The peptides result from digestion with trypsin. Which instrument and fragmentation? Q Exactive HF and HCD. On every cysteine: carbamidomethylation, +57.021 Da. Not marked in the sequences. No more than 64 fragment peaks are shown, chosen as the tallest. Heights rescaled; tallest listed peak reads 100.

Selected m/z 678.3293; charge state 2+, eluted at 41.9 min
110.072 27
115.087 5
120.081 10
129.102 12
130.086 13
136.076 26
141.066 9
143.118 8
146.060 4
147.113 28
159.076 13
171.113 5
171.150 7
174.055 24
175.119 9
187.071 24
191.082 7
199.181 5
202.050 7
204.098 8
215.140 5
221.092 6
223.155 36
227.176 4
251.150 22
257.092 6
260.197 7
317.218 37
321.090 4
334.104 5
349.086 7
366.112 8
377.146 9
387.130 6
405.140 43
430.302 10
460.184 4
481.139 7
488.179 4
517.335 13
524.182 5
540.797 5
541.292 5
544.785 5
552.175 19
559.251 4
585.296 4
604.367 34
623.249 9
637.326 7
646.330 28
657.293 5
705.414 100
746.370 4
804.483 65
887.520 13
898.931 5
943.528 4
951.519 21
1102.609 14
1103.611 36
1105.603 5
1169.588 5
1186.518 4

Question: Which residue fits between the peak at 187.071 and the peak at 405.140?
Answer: For a gap of 218.069, the match is tryptophan (W) with dioxidation, with residue mass 218.069.

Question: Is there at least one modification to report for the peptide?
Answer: Yes, it is modified: dioxidation on W3 and oxidation on M4.

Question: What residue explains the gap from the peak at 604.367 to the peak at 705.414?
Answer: Here the gap is 101.047, a match for threonine (T) with its residue mass of 101.048.

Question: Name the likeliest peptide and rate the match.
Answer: ADW(diox)M(ox)VTSSIGLK
ID confidence: strong

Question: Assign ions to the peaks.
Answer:
- 129.102: y1-H2O+
- 130.086: y1-NH3+
- 143.118: int. IG-CO
- 147.113: y1+
- 159.076: a2+
- 171.113: int. IG
- 187.071: b2+
- 260.197: y2+
- 317.218: y3+
- 334.104: int. DW(diox)
- 366.112: int. W(diox)M(ox)
- 377.146: a3+
- 387.130: b3-H2O+
- 405.140: b3+
- 430.302: y4+
- 481.139: int. DW(diox)M(ox)
- 488.179: b4-CH4SO+
- 517.335: y5+
- 524.182: a4+
- 552.175: b4+
- 585.296: y10++
- 604.367: y6+
- 646.330: precursor-CH4SO++
- 705.414: y7+
- 804.483: y8+
- 887.520: y9-CH4SO+
- 951.519: y9+
- 1169.588: y10+

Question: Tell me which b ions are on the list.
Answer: b2, b3 and b4.

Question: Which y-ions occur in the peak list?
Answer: y1, y2, y3, y4, y5, y6, y7, y8, y9 and y10.

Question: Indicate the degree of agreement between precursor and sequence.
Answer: Theoretical m/z = 678.3292, thus error = +0.1 ppm.